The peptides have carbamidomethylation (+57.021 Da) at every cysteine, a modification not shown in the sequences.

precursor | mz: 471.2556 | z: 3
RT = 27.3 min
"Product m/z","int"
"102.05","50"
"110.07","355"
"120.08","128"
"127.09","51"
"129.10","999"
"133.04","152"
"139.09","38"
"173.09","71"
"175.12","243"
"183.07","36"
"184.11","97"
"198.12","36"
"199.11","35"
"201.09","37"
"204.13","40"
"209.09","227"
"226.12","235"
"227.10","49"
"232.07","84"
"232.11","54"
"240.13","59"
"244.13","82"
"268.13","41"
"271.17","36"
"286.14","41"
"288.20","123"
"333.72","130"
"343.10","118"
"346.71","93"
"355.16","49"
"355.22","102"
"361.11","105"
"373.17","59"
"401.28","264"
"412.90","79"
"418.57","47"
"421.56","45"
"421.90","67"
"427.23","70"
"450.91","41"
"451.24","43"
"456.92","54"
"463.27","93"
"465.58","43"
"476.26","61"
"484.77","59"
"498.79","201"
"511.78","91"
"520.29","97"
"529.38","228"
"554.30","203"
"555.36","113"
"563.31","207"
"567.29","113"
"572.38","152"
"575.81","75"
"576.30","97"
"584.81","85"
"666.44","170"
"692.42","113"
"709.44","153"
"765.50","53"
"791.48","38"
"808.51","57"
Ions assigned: [(175.12, "y1"), (288.20, "y2"), (401.28, "y3"), (572.38, "y4"), (709.44, "y5"), (355.22, "y5++"), (808.51, "y6"), (484.77, "y7++"), (520.29, "y8++"), (584.81, "y9++"), (244.13, "b2"), (373.17, "b3"), (271.17, "y2-NH3"), (555.36, "y4-NH3"), (692.42, "y5-NH3"), (346.71, "y5-NH3++"), (791.48, "y6-NH3"), (476.26, "y7-NH3++"), (511.78, "y8-NH3++"), (575.81, "y9-H2O++"), (576.30, "y9-NH3++"), (226.12, "b2-H2O"), (227.10, "b2-NH3"), (355.16, "b3-H2O"), (465.58, "prec-NH3+++"), (173.09, "int EA-CO"), (183.07, "int EA-H2O"), (201.09, "int EA"), (232.07, "int AC"), (343.10, "int EAC-H2O"), (361.11, "int EAC"), (102.05, "immonium E"), (110.07, "immonium H"), (133.04, "immonium C(cam)")]
Assignment: DKEACVHK[+43.0058]ILR
Estimated probability: 0.90
Modified residues: carbamylation on K8 | Mass error: +3.4 ppm | Share of listed intensity explained: 49% | Organism: Homo sapiens | Residues whose order the peaks leave open: D1-K2

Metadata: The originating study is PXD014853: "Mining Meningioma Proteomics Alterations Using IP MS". The biological source of the sample is Homo sapiens. Conditions of this sample: material: brain tumor tissue lysate; treatment: immunoprecipitation with anti-ANXA2 antibody; extract: ANXA2 immunoprecipitate, SDS-PAGE separated. Enzyme used for proteolysis: trypsin. The instrument was Q Exactive, and the fragmentation method was HCD.